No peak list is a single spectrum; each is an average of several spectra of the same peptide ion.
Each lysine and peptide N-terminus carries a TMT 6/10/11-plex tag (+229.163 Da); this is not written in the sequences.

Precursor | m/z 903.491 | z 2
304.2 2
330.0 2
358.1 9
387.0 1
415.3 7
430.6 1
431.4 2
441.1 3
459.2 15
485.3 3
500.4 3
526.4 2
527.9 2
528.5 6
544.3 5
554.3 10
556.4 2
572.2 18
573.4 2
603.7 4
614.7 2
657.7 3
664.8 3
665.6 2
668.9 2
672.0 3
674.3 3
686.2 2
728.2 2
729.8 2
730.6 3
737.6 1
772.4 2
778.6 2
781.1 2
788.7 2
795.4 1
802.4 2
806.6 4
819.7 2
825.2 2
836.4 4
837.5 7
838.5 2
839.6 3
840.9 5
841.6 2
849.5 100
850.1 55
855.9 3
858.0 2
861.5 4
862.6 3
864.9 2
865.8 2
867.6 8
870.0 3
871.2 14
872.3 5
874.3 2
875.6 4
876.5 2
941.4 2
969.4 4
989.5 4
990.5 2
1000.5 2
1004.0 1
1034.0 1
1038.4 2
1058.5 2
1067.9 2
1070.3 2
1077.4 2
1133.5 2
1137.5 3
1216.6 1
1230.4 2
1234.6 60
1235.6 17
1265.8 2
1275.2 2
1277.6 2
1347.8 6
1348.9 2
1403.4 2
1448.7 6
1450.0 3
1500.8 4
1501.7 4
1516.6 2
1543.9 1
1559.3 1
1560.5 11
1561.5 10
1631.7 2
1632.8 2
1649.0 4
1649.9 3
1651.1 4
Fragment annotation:
- 837.5: y7
- 1000.5: y8
- 1137.5: y9
- 1234.6: y10
- 1347.8: y11
- 1448.7: y12
- 358.1: b1
- 459.2: b2
- 572.2: b3
- 969.4: b6
- 1560.5: b11
- 441.1: b2-18
- 554.3: b3-18
- 330.0: a1
- 431.4: a2
- 778.6: a5
- 838.5: y7 13C
- 1235.6: y10 13C
- 1348.9: y11 13C
- 1561.5: b11 13C
Rank 1: QTIPHYYLTVDAR
Conf.: 0.99
Not ruled out: -
Modified residues: only the fixed ones
Calculated monoisotopic mass: 1804.9675 Da
Intensity explained: 34%
Backbone bonds with an ion: 7 of 12

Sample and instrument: The sample analysed here came from Zea mays. Fragmentation | CID. Fragment m/z values are accurate only to about 0.5.